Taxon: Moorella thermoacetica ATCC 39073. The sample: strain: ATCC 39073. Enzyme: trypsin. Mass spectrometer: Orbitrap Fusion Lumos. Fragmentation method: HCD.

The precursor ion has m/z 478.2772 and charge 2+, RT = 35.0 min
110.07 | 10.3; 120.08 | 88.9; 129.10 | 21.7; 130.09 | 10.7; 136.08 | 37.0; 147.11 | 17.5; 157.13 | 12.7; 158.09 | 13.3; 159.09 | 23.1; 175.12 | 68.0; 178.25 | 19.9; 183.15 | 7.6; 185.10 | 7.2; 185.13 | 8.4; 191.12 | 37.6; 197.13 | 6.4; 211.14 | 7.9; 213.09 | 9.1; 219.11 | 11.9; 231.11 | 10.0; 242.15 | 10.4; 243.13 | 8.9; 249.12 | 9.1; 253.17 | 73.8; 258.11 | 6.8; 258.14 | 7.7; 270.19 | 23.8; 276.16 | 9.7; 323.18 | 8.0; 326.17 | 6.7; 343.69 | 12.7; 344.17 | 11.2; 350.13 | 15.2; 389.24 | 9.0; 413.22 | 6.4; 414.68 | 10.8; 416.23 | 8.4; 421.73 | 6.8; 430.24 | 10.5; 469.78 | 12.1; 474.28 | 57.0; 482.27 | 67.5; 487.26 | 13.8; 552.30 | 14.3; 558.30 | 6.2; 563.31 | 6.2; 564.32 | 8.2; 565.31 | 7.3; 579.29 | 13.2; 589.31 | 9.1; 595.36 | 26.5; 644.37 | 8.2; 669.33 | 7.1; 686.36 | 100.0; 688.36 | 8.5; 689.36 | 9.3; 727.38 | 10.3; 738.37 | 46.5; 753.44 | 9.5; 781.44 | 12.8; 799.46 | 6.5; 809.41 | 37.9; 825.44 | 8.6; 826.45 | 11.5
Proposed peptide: IRPDIWR
Estimated probability: 0.99
Competing matches: -
Formula: C44H70N14O10
Theoretical neutral mass: 954.5399 Da
Precursor mass error: -0.1 ppm
Share of listed intensity explained: 46%
Backbone bonds with an ion: 6 of 6
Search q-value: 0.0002
Observed mass: 954.540 Da
Peptide ends: one end was not made by the enzyme
Annotation: 158.09 y1-NH3, 159.09 Imm-W, 175.12 y1, 213.09 internal PD, 253.17 b2-NH3, 270.19 b2, 326.17 internal PDI, 343.69 y5 2+, 344.17 y2-NH3, 413.22 y6-NH3 2+, 421.73 y6 2+, 474.28 y3, 482.27 b4, 589.31 y4, 595.36 b5, 669.33 y5-NH3, 686.36 y5, 753.44 a6, 781.44 b6, 825.44 y6-NH3